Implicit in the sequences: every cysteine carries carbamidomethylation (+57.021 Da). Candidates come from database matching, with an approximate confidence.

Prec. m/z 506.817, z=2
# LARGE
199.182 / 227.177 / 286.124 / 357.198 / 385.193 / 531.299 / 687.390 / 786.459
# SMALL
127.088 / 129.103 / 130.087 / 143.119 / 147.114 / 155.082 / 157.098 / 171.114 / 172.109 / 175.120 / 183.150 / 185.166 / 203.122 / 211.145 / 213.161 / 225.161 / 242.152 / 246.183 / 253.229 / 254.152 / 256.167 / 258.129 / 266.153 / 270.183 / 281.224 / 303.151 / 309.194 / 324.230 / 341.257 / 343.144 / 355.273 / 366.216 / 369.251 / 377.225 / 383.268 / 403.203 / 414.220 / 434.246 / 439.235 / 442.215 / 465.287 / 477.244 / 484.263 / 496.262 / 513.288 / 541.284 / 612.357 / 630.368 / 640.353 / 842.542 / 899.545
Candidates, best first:
  LLVGVPGMVK	very strong
Monoisotopic mass: 1011.6151 Da
Explained intensity: 79%
Protein match: Glutathione hydrolase 7 (GGT7, Q9UJ14)
Location: 228-237
Species: Homo sapiens
Neutral mass: 1011.619 Da
Matched peaks:
127.088	internal PG-CO
129.103	y1-H2O
130.087	y1-NH3
147.114	y1
155.082	internal PG
157.098	internal VG
185.166	internal LV-CO
199.182	a2
213.161	internal LV
227.177	b2
246.183	y2
254.152	internal GVP
256.167	internal VGV
266.153	y5++
270.183	internal LVG
286.124	internal PGM
355.273	a4
369.251	internal LVGV
377.225	y3
383.268	b4
385.193	internal VPGM
434.246	y4
531.299	y5
630.368	y6
687.390	y7
786.459	y8
899.545	y9

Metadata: Source organism: Homo sapiens. MS/MS fragmentation: HCD.